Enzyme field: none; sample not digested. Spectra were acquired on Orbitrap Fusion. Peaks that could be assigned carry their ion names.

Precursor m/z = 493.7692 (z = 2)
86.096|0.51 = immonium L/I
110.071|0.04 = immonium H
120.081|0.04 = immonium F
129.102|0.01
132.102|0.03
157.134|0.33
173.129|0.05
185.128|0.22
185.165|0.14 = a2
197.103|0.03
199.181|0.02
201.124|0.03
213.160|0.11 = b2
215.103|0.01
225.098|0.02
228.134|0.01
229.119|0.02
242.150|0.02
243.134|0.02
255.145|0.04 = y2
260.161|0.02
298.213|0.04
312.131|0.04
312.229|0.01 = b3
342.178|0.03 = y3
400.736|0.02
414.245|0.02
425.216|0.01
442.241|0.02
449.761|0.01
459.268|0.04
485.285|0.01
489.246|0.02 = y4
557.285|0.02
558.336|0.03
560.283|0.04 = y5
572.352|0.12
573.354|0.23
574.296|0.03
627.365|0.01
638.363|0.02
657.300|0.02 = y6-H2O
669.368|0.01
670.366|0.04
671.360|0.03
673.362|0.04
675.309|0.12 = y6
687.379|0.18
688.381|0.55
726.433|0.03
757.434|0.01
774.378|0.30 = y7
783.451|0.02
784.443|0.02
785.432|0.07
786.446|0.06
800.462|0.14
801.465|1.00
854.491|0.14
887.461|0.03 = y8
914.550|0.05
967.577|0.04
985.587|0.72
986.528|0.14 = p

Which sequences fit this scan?
- VLVDAFSHV: 99%
Looks chimeric with: ALLDGRVQL, charge 2, m/z 492.80; its peaks: 132.10: y1; 185.13: b2; 260.16: y2; 298.21: b3; 572.35: y5; 687.38: y6; 800.46: y7